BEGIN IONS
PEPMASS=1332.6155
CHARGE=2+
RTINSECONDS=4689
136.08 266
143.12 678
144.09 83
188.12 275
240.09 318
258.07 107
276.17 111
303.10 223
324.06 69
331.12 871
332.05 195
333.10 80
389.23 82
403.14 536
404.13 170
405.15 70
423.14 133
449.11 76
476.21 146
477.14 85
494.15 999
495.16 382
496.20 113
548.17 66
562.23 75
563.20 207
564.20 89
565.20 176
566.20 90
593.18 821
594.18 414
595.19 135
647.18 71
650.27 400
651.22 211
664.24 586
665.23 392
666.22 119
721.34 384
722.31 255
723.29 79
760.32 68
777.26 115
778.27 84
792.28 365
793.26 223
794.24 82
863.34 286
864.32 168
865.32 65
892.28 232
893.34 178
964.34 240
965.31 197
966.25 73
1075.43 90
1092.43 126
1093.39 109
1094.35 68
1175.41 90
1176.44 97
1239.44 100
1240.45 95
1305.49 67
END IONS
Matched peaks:
494.15: b3
331.12: b2
593.18: b4
143.12: a1
664.24: b5
594.18: b4 isotope
650.27: y6
721.34: y7
495.16: b3 isotope
792.28: y8
863.34: y9
136.08: imm. Y
964.34: y10
892.28: b7
303.10: a2
793.26: y8 isotope
651.22: y6 isotope
563.20: y5
565.20: a4
476.21: y4
1092.43: y11
777.26: b6
276.17: y2
1093.39: y11 isotope
258.07: y2-H2O
1239.44: y12
1240.45: y12 isotope
1075.43: y11-NH3
564.20: y5 isotope
389.23: y3
647.18: b5-NH3
760.32: b6-NH3
Putative peptide: [Carbamidomethyl]-LC[Carbamidomethyl]YVALDFEQEM[Oxidation]QTAAASSSLEK
Chance of being right: 0.90
Modified residues: carbamidomethylation on the N-terminus, carbamidomethylation on C2 and oxidation on M12
Molecular formula: C113H178N28O42S2
Mass error: +2.6 ppm
Cleavages seen: 17 of 22
Protein: Actin (A0A913Y8A7)
Taxon: Exaiptasia diaphana

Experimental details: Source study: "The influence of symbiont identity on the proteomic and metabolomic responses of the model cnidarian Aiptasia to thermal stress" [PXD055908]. Sampled organism(s): Exaiptasia diaphana. Proteins were subjected to digestion with trypsin. The fragmentation method was HCD, and the measurements were made on Orbitrap Fusion Lumos. Fragment tolerance: 0.5 m/z.